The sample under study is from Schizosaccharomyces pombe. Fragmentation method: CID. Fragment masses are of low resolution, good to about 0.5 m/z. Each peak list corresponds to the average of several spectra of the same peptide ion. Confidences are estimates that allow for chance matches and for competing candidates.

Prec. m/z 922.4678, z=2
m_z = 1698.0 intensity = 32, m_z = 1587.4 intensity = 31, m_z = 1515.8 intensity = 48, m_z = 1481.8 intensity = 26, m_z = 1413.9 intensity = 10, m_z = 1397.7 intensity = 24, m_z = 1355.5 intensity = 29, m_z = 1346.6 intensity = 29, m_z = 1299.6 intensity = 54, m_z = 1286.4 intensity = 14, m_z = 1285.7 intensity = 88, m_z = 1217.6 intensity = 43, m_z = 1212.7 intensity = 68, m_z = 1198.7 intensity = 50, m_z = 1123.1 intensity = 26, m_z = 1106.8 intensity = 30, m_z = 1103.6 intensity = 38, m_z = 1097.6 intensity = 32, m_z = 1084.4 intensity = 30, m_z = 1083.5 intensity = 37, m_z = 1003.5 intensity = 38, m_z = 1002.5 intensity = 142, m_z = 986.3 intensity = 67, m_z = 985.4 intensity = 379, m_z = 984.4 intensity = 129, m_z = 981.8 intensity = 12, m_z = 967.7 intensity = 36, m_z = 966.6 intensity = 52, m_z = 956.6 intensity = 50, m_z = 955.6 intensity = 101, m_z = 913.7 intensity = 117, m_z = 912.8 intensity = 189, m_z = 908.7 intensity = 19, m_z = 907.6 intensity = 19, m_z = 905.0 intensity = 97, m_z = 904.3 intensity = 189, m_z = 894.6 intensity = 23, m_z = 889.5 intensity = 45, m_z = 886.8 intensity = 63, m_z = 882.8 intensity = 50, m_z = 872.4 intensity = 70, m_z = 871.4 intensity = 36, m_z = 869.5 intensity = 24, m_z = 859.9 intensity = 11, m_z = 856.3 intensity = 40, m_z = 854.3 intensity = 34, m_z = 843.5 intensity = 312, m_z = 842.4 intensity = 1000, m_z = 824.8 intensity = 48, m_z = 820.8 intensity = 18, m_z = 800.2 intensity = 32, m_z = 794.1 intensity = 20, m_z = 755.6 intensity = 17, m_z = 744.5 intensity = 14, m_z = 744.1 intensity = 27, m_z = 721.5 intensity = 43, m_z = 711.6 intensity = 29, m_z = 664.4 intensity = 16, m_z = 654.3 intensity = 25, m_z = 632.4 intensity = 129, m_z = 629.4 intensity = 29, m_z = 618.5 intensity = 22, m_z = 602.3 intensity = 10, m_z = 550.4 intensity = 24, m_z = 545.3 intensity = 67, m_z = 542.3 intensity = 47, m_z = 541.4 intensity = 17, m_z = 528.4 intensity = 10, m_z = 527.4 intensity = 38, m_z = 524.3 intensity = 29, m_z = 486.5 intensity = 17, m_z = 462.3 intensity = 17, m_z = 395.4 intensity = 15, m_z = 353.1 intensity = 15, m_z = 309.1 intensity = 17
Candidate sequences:
- QEATESDQIPLSPTSLK	0.99
Mods: none; Chemical formula: C78H130N20O31; Calculated mass: 1842.9211 Da; Share of listed intensity explained: 61%
Fragment ions: 527.4 = y5-H2O; 545.3 = y5; 629.4 = b6-NH3; 632.4 = y6; 794.1 = y15 2+; 842.4 = y8; 843.5 = y8 M+1; 871.4 = b8-H2O; 872.4 = b8-NH3; 889.5 = b8; 955.6 = y9; 956.6 = y9 M+1; 984.4 = b9-H2O; 985.4 = b9-NH3; 986.3 = b9-NH3 M+1; 1002.5 = b9; 1003.5 = b9 M+1; 1198.7 = y11; 1212.7 = b11; 1285.7 = y12; 1299.6 = b12; 1397.7 = y13-NH3; 1515.8 = y14